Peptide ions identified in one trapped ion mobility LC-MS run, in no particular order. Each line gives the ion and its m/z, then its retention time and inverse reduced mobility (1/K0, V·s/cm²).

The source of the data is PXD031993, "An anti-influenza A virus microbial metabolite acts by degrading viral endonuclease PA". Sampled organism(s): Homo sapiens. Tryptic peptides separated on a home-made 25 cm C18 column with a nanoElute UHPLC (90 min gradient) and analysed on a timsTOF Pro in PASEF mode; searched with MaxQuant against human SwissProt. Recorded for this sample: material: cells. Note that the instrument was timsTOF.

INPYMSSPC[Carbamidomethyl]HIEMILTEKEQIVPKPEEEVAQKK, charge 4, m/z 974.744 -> 1/K0 1.142, RT 56.6 min
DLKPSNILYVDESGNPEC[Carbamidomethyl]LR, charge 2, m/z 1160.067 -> 1/K0 1.269, RT 55.0 min
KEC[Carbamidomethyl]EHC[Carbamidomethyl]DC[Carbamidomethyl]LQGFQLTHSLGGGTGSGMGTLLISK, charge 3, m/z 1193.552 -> 1/K0 1.157, RT 57.7 min
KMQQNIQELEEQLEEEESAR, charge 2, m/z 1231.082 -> 1/K0 1.287, RT 57.0 min
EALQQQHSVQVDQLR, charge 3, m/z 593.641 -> 1/K0 0.842, RT 23.1 min
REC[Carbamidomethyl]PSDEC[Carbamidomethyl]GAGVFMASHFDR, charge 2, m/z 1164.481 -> 1/K0 1.242, RT 37.2 min
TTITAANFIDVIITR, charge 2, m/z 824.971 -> 1/K0 1.084, RT 85.0 min
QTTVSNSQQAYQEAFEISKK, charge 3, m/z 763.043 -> 1/K0 1.001, RT 37.3 min
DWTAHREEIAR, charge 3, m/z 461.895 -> 1/K0 0.787, RT 14.0 min
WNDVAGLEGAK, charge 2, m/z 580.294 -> 1/K0 0.888, RT 32.3 min
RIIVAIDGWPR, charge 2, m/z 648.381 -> 1/K0 0.979, RT 51.5 min
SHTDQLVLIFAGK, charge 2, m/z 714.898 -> 1/K0 1.009, RT 56.7 min
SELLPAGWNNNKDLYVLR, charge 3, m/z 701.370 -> 1/K0 0.920, RT 62.2 min
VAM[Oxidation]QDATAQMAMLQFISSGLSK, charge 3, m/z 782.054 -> 1/K0 0.927, RT 84.8 min
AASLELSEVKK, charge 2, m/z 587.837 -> 1/K0 0.927, RT 20.1 min
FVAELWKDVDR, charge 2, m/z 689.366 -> 1/K0 1.023, RT 50.9 min
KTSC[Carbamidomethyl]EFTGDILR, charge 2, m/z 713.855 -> 1/K0 1.010, RT 32.1 min
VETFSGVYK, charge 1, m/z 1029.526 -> 1/K0 1.150, RT 27.4 min
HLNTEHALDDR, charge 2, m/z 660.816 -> 1/K0 0.975, RT 8.0 min
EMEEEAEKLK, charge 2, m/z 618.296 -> 1/K0 0.945, RT 12.8 min
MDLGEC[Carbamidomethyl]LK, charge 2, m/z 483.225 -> 1/K0 0.834, RT 31.9 min
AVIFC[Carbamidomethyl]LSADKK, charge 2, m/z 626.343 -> 1/K0 0.956, RT 36.3 min
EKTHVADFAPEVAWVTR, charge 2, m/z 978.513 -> 1/K0 1.172, RT 51.8 min
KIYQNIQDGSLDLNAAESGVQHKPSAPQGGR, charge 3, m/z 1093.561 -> 1/K0 1.119, RT 33.7 min
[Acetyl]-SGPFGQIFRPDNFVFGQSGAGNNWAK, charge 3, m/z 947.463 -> 1/K0 1.013, RT 83.6 min
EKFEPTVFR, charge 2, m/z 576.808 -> 1/K0 0.893, RT 30.3 min
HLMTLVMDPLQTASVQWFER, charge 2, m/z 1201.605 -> 1/K0 1.309, RT 83.1 min
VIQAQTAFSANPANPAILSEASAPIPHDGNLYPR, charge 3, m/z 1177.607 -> 1/K0 1.132, RT 68.1 min
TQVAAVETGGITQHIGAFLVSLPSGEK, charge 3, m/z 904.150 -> 1/K0 1.153, RT 78.0 min
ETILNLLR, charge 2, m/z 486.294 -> 1/K0 0.859, RT 65.2 min
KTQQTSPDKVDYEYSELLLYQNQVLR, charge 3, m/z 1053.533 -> 1/K0 1.080, RT 62.4 min
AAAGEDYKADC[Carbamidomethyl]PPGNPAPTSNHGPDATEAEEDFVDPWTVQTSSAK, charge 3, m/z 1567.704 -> 1/K0 1.304, RT 53.3 min
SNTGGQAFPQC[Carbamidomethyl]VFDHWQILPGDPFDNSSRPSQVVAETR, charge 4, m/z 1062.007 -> 1/K0 1.072, RT 79.4 min
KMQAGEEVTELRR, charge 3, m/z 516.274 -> 1/K0 0.834, RT 13.7 min
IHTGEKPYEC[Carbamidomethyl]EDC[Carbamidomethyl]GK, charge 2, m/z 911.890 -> 1/K0 1.086, RT 7.3 min
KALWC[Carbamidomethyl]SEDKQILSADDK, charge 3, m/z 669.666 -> 1/K0 0.938, RT 32.2 min
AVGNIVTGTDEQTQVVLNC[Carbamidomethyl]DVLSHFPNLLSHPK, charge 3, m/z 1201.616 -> 1/K0 1.204, RT 79.1 min
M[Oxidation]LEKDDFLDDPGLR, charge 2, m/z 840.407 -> 1/K0 1.112, RT 43.1 min
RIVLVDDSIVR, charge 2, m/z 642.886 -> 1/K0 0.968, RT 40.5 min
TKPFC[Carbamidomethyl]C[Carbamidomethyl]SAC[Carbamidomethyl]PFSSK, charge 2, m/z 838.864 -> 1/K0 1.071, RT 24.5 min
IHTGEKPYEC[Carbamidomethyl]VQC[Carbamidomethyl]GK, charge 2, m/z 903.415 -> 1/K0 1.094, RT 8.9 min
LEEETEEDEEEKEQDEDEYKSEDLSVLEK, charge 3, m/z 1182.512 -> 1/K0 1.120, RT 37.4 min
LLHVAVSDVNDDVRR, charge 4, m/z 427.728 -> 1/K0 0.797, RT 28.7 min
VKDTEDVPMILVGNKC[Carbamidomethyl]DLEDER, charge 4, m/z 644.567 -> 1/K0 0.897, RT 47.6 min
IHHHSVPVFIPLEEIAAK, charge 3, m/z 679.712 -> 1/K0 0.885, RT 54.3 min
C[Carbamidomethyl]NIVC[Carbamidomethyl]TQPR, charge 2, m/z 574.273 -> 1/K0 0.917, RT 13.9 min
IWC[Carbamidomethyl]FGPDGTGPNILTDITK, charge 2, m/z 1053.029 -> 1/K0 1.199, RT 81.6 min
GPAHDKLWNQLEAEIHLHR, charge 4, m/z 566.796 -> 1/K0 0.820, RT 48.8 min
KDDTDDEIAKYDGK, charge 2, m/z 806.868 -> 1/K0 1.004, RT 12.9 min
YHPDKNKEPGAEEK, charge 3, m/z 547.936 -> 1/K0 0.814, RT 6.5 min
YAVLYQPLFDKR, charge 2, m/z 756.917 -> 1/K0 1.095, RT 52.1 min
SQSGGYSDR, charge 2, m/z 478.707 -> 1/K0 0.818, RT 6.6 min